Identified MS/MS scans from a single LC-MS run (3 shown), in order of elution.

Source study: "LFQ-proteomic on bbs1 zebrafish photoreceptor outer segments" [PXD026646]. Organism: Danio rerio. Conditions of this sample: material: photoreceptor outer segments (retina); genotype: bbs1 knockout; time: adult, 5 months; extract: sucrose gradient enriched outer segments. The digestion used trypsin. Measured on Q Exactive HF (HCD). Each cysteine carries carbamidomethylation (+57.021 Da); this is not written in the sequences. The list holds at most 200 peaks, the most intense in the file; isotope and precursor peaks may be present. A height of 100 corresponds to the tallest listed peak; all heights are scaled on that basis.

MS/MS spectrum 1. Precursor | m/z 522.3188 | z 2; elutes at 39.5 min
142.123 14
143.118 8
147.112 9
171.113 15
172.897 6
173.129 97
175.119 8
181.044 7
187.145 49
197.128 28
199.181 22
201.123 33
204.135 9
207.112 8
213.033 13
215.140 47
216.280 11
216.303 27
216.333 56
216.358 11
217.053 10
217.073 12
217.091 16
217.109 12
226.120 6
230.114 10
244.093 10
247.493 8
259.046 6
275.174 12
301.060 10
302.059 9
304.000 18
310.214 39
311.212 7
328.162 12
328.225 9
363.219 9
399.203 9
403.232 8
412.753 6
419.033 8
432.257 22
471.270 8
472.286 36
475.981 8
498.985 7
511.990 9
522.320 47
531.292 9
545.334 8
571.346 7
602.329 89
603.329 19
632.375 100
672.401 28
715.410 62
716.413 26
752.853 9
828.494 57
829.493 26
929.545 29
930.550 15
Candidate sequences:
1) ITLIAQQAGK via the M+1 peak, 99%
Order not shown by the fragments: none
Assigned peaks: 147.112 y1+ | 187.145 a2+ | 197.128 b2-H2O+ | 204.135 y2+ | 215.140 b2+ | 275.174 y3+ | 310.214 b3-H2O+ | 328.162 AQQ internal | 328.225 b3+ | 399.203 AQQA internal | 403.232 y4+ | 531.292 y5+ | 602.329 y6+ | 603.329 y6+ M+1 | 715.410 y7+ | 716.413 y7+ M+1 | 828.494 y8+ | 829.493 y8+ M+1 | 929.545 y9+ | 930.550 y9+ M+1

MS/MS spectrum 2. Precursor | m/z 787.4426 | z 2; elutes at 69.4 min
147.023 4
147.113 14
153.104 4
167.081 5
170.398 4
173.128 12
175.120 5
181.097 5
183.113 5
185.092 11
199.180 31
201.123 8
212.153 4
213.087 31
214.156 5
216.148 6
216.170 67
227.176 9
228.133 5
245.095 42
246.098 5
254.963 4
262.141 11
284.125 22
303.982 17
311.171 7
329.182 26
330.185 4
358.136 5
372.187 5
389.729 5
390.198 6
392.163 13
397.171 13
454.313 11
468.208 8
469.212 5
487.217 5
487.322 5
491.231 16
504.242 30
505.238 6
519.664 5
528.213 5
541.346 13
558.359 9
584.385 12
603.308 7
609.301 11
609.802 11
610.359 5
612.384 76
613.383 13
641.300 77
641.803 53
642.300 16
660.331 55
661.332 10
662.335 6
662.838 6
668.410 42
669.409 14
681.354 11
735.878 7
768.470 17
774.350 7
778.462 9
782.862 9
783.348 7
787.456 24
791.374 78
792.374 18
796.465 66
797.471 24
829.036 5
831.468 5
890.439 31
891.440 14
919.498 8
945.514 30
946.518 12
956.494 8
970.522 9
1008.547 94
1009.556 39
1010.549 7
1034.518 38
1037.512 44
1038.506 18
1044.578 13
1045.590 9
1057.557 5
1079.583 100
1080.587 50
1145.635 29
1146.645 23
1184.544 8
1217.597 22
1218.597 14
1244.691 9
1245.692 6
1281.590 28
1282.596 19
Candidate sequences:
1) TVQVTVNYPPVISR via the M+1 peak, 90%
Order not shown by the fragments: T1-V2, P9-S13
Assigned peaks: 173.128 a2+ | 175.120 y1+ | 183.113 b2-H2O+ | 201.123 b2+ | 311.171 b3-H2O+ | 329.182 b3+ | 330.185 b3+ M+1 | 610.359 b6-H2O+ | 668.410 y6+ | 669.409 y6+ M+1 | 831.468 y7+ | 945.514 y8+ | 946.518 y8+ M+1 | 1044.578 y9+ | 1045.590 y9+ M+1 | 1145.635 y10+ | 1146.645 y10+ M+1 | 1244.691 y11+ | 1245.692 y11+ M+1

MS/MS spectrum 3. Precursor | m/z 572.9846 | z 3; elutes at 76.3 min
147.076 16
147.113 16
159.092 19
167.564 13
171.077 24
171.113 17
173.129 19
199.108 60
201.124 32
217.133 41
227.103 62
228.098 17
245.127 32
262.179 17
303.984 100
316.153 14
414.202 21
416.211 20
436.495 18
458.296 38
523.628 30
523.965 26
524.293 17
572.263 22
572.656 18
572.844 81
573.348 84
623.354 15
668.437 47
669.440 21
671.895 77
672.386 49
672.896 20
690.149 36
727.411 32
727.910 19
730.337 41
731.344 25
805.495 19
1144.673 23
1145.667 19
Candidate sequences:
1) FPEPTPLEHPIPTLK via the M+1 peak, 99%
Order not shown by the fragments: P6-E8, P10-I11, P12-L14
Assigned peaks: 147.113 y1+ | 217.133 a2+ | 245.127 b2+ | 458.296 y4+ | 523.628 y14+++ | 523.965 y14+++ M+1 | 623.354 y11++ | 668.437 y6+ | 669.440 y6+ M+1 | 671.895 y12++ | 727.411 y13-H2O++ | 727.910 y13-H2O++ M+1 | 805.495 y7+ | 1144.673 y10+ | 1145.667 y10+ M+1